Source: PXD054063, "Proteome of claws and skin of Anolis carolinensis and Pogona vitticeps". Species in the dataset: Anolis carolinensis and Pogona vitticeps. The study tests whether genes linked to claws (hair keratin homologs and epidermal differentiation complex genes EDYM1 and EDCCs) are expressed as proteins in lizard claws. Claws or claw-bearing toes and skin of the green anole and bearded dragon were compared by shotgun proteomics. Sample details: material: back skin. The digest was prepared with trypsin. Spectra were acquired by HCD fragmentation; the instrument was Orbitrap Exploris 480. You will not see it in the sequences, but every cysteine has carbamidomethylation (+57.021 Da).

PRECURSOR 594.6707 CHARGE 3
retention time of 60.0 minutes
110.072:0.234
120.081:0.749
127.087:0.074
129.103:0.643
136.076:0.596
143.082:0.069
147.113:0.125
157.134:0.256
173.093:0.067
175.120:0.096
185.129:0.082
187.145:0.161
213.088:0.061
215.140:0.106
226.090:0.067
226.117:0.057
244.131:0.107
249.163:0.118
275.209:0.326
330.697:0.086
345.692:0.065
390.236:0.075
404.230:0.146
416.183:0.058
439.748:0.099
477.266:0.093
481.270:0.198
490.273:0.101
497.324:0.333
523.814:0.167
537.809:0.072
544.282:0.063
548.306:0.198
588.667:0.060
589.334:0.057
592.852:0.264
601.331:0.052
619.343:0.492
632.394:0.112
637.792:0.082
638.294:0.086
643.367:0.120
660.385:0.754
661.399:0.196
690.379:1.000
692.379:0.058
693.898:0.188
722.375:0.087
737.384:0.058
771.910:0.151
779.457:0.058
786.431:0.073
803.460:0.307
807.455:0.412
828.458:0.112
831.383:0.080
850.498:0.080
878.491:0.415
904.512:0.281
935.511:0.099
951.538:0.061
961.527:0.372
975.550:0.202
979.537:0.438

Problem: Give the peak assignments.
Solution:
| m/z | ion |
|---|---|
| 690.379 | y7 |
| 660.385 | b5 |
| 120.081 | imm F |
| 129.103 | y1-H2O |
| 136.076 | imm Y |
| 619.343 | y6 |
| 979.537 | b8 |
| 878.491 | b7 |
| 807.455 | b6 |
| 961.527 | b8-H2O |
| 497.324 | b4 |
| 275.209 | y2 |
| 803.460 | y8 |
| 904.512 | y9 |
| 157.134 | int(IA-CO) |
| 975.550 | y10 |
| 548.306 | y5 |
| 481.270 | b8-H2O++ |
| 187.145 | int(TI-CO) |
| 404.230 | b6++ |
| 147.113 | y1 |
| 249.163 | b4++ |
| 632.394 | a5 |
| 244.131 | int(DK) |
| 215.140 | int(TI) |
| 490.273 | b8++ |
| 439.748 | b7++ |
| 477.266 | y4 |
| 330.697 | b5++ |
| 185.129 | int(IA) |
| 850.498 | a7 |
| 390.236 | y3 |
| 786.431 | y8-NH3 |
| 537.809 | b9-H2O++ |
| 143.082 | int(AA) |
| 173.093 | int(AT) |
| 345.692 | y7++ |
| 951.538 | a8 |
| 588.667 | p-H2O+++ |
| 779.457 | a6 |
| 601.331 | y6-H2O |

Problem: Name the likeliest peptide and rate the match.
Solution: RVIQYFATIAAASDKK (confidence 0.99)

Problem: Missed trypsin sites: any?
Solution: 2 missed: after R1 and K15.

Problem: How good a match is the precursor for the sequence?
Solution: m/z (calc) = 594.6685; error = +3.8 ppm.

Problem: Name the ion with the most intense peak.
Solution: m/z 690.379 represents y7, namely the last 7 residues (AAASDKK), charge 1+.

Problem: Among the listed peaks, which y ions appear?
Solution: y1, y2, y3, y4, y5, y6, y7, y8, y9 and y10.